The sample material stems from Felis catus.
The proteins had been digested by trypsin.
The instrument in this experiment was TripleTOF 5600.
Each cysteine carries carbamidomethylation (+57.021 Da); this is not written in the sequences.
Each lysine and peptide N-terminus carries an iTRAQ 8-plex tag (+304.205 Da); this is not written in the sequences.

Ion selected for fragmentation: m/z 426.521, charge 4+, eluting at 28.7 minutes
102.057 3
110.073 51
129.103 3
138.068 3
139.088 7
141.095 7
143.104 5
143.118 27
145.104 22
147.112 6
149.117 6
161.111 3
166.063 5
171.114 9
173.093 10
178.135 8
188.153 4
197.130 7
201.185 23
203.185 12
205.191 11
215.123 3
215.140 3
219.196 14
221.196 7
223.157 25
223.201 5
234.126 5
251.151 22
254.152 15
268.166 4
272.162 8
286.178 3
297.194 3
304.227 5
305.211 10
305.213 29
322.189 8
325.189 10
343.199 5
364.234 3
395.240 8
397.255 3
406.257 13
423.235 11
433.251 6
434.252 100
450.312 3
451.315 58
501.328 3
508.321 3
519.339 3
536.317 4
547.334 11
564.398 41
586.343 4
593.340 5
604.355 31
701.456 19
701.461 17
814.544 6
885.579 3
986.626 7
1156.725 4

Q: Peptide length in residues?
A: Peptide length = 10 residues.

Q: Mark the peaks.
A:
- Imm-H, 110.073
- internal-TA, 173.093
- cleaved tag, 305.211
- internal-LHI, 364.234
- a1, 406.257
- internal-TALH, 423.235
- b1, 434.252
- y1, 451.315
- a2, 519.339
- b2, 547.334
- y2, 564.398
- b3-H2O, 586.343
- b3, 604.355
- y3, 701.461
- y4, 814.544
- y5, 885.579
- y6, 986.626
- y8, 1156.725

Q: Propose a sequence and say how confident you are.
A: ELGITALHIK, 99%

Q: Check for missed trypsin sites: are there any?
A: None present.

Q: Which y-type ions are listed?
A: y1, y2, y3, y4, y5, y6 and y8.

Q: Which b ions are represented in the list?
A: b1, b2 and b3.

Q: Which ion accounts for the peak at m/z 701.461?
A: The peak at m/z 701.461 is assigned to y3, which represents the last 3 residues (HIK), charge 1+.